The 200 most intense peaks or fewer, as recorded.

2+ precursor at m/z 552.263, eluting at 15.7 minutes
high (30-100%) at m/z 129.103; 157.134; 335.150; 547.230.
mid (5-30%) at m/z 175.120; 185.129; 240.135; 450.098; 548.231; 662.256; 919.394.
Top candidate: ALEKDPDC[Carbamidomethyl]R - 99%
Modified residues: carbamidomethylation on C8
Monoisotopic mass: 1102.5077 Da
Explained intensity: 80%
Bond coverage: 5 of 8
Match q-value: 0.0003
Measured neutral mass: 1102.511 Da
Residues whose order the peaks leave open: A1-L2, E3-K4, P6-D7
Peaks accounted for: 175.120 y1; 335.150 y2; 547.230 y4; 662.256 y5; 919.394 y7; 185.129 b2; 157.134 a2; 548.231 y4 isotope

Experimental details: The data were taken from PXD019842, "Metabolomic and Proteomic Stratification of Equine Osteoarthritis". This one is from Equus caballus. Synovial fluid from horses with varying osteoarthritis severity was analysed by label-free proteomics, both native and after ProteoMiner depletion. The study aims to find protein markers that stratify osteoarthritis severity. Protein cleavage by trypsin. Acquisition was done on Q Exactive.